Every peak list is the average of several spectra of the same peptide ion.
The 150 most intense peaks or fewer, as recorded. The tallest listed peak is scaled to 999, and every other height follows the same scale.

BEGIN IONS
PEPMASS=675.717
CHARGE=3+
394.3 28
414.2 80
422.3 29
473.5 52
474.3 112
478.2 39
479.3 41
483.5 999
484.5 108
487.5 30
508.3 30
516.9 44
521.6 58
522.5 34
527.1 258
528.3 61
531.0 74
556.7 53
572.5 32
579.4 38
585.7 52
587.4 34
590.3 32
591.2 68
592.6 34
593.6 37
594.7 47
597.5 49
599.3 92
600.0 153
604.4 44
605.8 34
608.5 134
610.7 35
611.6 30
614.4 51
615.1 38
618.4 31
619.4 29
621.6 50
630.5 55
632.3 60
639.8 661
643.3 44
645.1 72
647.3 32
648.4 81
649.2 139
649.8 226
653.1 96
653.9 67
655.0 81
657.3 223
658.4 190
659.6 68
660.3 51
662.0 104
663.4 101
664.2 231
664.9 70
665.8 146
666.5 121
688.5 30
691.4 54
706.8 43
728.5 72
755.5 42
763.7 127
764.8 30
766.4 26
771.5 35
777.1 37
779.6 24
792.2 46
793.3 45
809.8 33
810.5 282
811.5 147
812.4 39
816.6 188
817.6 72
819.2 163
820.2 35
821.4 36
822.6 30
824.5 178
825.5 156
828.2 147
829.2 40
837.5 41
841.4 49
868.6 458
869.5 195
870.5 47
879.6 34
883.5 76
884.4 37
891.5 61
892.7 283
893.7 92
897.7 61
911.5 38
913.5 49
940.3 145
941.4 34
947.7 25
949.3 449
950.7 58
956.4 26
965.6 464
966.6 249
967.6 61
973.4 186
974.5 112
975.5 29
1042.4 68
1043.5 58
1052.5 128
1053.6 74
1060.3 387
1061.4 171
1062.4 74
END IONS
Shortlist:
1. KLEEGGPVYSPPAQVVVKK, confident
Modified residues: none
Calculated monoisotopic mass: 2024.1306 Da
Bond coverage: 12 of 18
Protein: Mitochondrial proton/calcium exchanger protein (Letm1, Q5XIN6)
Position in protein: 132-150
Protein's organism: Rattus norvegicus
Peak assignments: y9^2 (483.5) | y9 (965.6) | y8 (868.6) | y18^2 (949.3) | b10 (1060.3) | y17^2 (892.7) | b8 (810.5) | y10^2 (527.1) | y9 isotope (966.6) | y8 isotope (869.5) | b9 (973.4) | b10 isotope (1061.4) | y16^2 (828.2) | b8 isotope (811.5) | b18^2 or y18-H2O^2 (940.3) | y11^2 (608.5) | y10 (1052.5) | y15^2 (763.7) | b9 isotope (974.5) | b13^2 (663.4) | y10 isotope (1053.6) | b6 (614.4) | y7 (771.5) | y5 (572.5)

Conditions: The analysed material came from Rattus norvegicus. Ions fragmented via CID. Fragment m/z values are accurate only to about 0.5.